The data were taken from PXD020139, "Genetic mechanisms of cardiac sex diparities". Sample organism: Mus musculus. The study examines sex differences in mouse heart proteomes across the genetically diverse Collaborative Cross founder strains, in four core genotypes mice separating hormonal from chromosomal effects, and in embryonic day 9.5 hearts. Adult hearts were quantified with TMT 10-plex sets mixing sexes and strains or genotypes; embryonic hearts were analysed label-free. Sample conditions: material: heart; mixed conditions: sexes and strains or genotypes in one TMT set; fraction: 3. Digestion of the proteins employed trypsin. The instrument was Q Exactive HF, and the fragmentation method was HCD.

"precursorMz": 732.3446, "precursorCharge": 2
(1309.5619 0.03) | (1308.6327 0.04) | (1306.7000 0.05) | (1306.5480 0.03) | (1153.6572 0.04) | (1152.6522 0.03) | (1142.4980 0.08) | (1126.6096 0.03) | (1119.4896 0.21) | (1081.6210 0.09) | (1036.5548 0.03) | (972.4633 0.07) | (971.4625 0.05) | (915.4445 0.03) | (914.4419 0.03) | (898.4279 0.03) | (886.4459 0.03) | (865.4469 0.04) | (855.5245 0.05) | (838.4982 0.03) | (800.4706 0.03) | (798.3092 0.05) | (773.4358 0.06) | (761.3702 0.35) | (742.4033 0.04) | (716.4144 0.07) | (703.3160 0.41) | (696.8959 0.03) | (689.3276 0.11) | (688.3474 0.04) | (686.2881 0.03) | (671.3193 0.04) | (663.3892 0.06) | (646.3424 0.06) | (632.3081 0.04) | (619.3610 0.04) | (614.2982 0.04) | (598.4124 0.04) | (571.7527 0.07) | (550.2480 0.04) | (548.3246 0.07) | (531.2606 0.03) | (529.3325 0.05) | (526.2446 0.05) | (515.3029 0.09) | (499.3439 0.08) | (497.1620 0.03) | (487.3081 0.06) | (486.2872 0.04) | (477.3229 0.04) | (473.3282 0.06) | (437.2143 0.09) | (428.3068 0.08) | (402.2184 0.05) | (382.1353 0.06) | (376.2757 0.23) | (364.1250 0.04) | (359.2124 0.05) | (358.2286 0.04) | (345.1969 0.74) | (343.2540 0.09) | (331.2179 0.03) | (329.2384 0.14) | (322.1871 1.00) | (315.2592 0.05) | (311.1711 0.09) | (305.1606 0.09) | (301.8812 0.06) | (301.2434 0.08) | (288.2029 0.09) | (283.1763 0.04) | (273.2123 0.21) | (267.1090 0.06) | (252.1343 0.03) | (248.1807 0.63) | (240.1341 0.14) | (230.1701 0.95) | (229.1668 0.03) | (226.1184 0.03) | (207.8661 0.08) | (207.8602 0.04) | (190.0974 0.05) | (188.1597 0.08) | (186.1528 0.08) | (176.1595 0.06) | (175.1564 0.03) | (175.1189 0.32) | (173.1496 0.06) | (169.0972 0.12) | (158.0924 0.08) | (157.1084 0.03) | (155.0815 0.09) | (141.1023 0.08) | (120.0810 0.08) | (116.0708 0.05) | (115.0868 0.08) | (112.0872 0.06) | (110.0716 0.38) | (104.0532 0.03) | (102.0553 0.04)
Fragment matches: 175.1189 (y1 +R), 322.1871 (y2 +F), 437.2143 (y3 +D), 703.3160 (y5 +HE), 1119.4896 (y9), 345.1969 (b1 +[TMT6plex]-N[Deamidated]), 402.2184 (b2 +G), 515.3029 (b3 +L), 646.3424 (b4 +M), 761.3702 (b5 +D), 898.4279 (b6 +H), 1142.4980 (b8 +ED), 571.7527 (b8++), 157.1084 (y1-H2O), 158.0924 (y1-NH3), 305.1606 (y2-NH3), 686.2881 (y5-NH3), 487.3081 (a3), 267.1090 (int. HE), 364.1250 (int. DHE-H2O), 382.1353 (int. DHE), 497.1620 (int. DHED), 102.0553 (immonium E), 104.0532 (immonium M), 110.0716 (immonium H), 112.0872 (immonium R-NH3), 120.0810 (immonium F), 230.1701 (tag ion)
Candidate peptides:
1. [TMT6plex]-N[Deamidated]GLMDHEDFR - 99%
Modifications: a TMT 6/10/11-plex tag on the N-terminus and deamidation on N1 | Formula: C59[13C]4H95N16[15N]O21S | Precursor mass error: +2.2 ppm | Share of listed intensity explained: 53% | From protein: Alpha-actinin-2 (Actn2, Q9JI91) | Residues: 770-779 | Protein's organism: Mus musculus